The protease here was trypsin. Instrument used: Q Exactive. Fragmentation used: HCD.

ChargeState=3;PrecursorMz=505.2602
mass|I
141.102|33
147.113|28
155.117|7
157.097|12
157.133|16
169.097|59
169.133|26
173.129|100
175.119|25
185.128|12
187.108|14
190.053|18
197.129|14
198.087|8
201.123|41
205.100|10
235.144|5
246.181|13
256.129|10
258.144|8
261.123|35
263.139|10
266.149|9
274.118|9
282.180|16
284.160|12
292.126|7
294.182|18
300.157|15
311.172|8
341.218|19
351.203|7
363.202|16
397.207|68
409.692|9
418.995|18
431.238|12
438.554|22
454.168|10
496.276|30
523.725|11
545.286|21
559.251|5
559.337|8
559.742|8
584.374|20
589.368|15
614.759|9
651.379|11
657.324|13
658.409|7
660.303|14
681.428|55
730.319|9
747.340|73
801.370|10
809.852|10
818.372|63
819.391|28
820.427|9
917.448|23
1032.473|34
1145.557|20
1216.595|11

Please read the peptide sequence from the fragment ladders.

Charge 3+ and m/z 505.2602 put the neutral mass of the precursor at 1512.759 Da.

y series | from C-terminus | start H2O + H+ (19.018):
y1 147.113: +128.095 = K
y2 294.182: +147.069 = F
y3 431.238: +137.056 = H
y4 545.286: +114.048 = N
y5 660.303: +115.017 = D
y6 747.340: +87.037 = S
y7 818.372: +71.032 = A
y8 917.448: +99.076 = V
y9 1032.473: +115.025 = D
y10 1145.557: +113.084 = L/I
y11 1216.595: +71.038 = A
Mass difference, last y ion to MH+: 297.17 = a gap, not read here

These singly charged ions give only part of the sequence: {297.17}ALDVASDNHFK. L stands for leucine or isoleucine, which have the same mass.

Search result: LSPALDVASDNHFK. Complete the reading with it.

297.17 = LSP (calculated 297.169)
The peptide's calculated mass is 1512.757 Da.

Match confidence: 99%
Peak identities:
- 147.113: y1
- 173.129: a2
- 201.123: b2
- 256.129: internal SPA
- 258.144: internal VAS
- 282.180: internal PAL
- 294.182: y2
- 300.157: internal ALD
- 351.203: b4-H2O
- 397.207: internal PALD
- 409.692: y7²⁺
- 431.238: y3
- 438.554: y12³⁺
- 454.168: internal SDNH
- 496.276: internal PALDV
- 545.286: y4
- 657.324: y12²⁺
- 660.303: y5
- 730.319: y6-NH3
- 747.340: y6
- 818.372: y7
- 917.448: y8
- 1032.473: y9
- 1145.557: y10
- 1216.595: y11